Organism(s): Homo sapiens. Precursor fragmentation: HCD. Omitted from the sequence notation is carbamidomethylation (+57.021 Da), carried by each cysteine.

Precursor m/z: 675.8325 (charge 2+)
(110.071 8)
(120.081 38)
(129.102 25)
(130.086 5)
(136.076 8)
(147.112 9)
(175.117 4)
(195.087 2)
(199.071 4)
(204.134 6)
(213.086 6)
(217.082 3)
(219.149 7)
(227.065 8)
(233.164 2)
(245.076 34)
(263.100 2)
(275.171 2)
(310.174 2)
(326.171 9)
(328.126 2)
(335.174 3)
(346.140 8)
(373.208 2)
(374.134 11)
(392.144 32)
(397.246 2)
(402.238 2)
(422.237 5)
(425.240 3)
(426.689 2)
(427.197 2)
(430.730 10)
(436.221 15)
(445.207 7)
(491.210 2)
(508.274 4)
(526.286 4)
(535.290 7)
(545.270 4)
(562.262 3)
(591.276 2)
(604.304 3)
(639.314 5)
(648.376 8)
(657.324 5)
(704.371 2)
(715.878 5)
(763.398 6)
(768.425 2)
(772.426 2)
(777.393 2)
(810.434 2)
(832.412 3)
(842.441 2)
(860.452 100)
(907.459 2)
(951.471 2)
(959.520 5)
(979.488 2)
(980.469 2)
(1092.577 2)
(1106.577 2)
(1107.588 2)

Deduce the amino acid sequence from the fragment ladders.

Given a precursor m/z of 675.8325 and a charge of 2+, the neutral mass equals 1349.650 Da.

y ladder as read from the C-terminus, with water plus a proton (19.018) as the base:
y1 147.112: +128.094 = K
y2 204.134: +57.022 = G
y3 335.174: +131.040 = M
y4 436.221: +101.047 = T
y5 535.290: +99.069 = V
y6 648.376: +113.086 = L/I
y7 763.398: +115.022 = D
y8 860.452: +97.054 = P
y9 959.520: +99.068 = V
Gap between the last y ion and the whole peptide (MH+): 391.14 = a gap that this step does not resolve

Take a proton (1.007) as the start and read the b series from the N-terminus:
b2 245.076: +244.069 = a gap (could be D + E, or M(+15.99) + P, in either order)
b3 392.144: +147.068 = F
b4 491.210: +99.066 = V

Together the steps give (244.069 Da)FVPDLVTMGK, with each open stretch written as its mass. Any L could be I.

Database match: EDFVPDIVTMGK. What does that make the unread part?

ED accounts for the 244.069 gap (calc. 244.070).
Calculated mass 1349.654 Da; observed 1349.650 Da.

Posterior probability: 99%
Peak assignments: y1 (147.112), y2 (204.134), y3 (335.174), y4 (436.221), y5 (535.290), y6 (648.376), y7 (763.398), y8 (860.452), y8²⁺ (430.730), y9 (959.520), b2 (245.076), b3 (392.144), b4 (491.210), y1-H2O (129.102), y1-NH3 (130.086), y8-H2O (842.441), b2-H2O (227.065), b3-H2O (374.134), a2 (217.082), PD internal (213.086), DF internal (263.100), PDI internal (326.171), VPDI internal (425.240), PDIVT internal (526.286), PDIVTM internal (657.324), immonium F (120.081)